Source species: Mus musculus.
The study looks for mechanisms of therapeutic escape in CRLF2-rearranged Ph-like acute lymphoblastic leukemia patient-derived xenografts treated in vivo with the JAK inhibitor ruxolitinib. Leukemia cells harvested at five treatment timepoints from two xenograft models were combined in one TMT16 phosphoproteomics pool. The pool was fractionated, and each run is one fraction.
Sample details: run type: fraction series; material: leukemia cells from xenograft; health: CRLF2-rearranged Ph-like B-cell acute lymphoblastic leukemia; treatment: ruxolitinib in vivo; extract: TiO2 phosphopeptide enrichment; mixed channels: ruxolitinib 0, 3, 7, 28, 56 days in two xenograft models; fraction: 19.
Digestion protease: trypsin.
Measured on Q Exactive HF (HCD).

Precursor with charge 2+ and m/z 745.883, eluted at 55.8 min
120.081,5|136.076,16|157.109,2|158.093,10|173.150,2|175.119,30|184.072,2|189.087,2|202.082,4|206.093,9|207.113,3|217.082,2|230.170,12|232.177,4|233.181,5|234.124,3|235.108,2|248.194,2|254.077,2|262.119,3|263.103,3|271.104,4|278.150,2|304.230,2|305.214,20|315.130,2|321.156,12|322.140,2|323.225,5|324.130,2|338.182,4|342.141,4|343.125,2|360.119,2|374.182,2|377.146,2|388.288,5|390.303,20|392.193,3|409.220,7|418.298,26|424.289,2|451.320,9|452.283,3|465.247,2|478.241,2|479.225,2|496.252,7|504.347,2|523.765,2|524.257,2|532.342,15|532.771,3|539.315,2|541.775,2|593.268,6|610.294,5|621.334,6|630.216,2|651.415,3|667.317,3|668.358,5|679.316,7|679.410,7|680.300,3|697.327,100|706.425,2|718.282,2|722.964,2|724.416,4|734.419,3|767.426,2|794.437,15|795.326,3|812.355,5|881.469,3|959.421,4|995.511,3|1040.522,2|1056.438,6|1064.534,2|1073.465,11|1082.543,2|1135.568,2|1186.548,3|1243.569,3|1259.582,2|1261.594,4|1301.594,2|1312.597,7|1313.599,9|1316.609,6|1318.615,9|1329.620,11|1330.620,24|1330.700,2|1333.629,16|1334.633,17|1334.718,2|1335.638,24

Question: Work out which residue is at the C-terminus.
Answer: R, that is, arginine.

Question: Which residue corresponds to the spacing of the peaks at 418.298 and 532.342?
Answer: Delta = 114.044; match: asparagine (N) (residue mass 114.043).

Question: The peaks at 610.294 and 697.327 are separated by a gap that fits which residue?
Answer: Gap: 87.033 | Match: serine (S) | Residue mass: 87.032

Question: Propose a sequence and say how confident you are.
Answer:
1. [TMTpro]-INFDSNSAYR (0.99)

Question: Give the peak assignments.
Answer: y_6 at 697.33 | y_1 at 175.12 | b_1 at 418.30 | tag ion at 305.21 | a_1 at 390.30 | Y immonium at 136.08 | b_4 at 794.44 | b_2 at 532.34 | y_2-NH3 at 321.16 | y_9 at 1073.47 | y_1-NH3 at 158.09 | y_3 at 409.22 | b_3 at 679.41 | y_4 at 496.25 | y_6-H2O at 679.32 | y_9-NH3 at 1056.44 | y_5-NH3 at 593.27 | F immonium at 120.08 | y_7 at 812.36 | y_5 at 610.29 | SN internal at 202.08 | y_2 at 338.18 | y_8 at 959.42 | NF-CO internal at 234.12 | y_3-NH3 at 392.19 | y_6-NH3 at 680.30 | b_5 at 881.47 | AY-CO internal at 207.11 | b_6 at 995.51 | y_7-NH3 at 795.33 | FD internal at 263.10 | NF internal at 262.12 | a_3 at 651.42 | y_1-H2O at 157.11 | NFD internal at 377.15 | AY internal at 235.11 | a_2 at 504.35 | y_4-NH3 at 479.23 | b_8-H2O at 1135.57 | SAY internal at 322.14 | y_4-H2O at 478.24 | b_7-H2O at 1064.53 | b_7 at 1082.54 | SN-H2O internal at 184.07

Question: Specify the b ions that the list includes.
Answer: b1, b2, b3, b4, b5, b6 and b7.

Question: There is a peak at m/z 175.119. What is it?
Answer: m/z 175.119 is assigned as y_1, that is, the last residue (R), charge 1+.